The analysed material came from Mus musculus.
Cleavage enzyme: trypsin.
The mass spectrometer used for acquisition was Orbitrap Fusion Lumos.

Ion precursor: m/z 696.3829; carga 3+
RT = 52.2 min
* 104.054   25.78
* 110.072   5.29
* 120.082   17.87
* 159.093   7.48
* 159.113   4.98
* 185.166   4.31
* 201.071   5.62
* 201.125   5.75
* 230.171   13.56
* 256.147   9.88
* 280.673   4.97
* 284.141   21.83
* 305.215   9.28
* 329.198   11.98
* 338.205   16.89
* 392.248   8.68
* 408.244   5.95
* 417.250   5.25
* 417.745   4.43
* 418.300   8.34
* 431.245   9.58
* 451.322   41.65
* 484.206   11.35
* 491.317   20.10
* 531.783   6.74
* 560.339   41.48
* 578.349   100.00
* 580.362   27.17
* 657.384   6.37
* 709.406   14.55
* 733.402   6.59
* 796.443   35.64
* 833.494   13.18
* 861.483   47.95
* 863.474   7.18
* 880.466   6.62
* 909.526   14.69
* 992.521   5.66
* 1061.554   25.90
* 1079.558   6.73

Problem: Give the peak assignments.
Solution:
ion	m/z
M immonium	104.054
W immonium	159.093
internal LS	201.125
internal PW-CO	256.147
internal PW	284.141
whole tag	305.215
b1	392.248
y1	451.322
b2	491.317
b3-H2O	560.339
b3	578.349
y2	580.362
y3	709.406
y4	796.443
b5	861.483
y5	909.526
b6	992.521
b7-H2O	1061.554
b7	1079.558

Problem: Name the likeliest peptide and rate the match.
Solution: [+304.2071]-SVSPWMSVLSEEK[+304.2071]
Confidence in the match: almost certain, 99%

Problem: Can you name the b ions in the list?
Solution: b1, b2, b3, b5, b6 and b7.

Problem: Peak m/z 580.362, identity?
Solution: m/z: 580.362 | Ion: y2 | Description: the last 2 residues (EK), charge 1+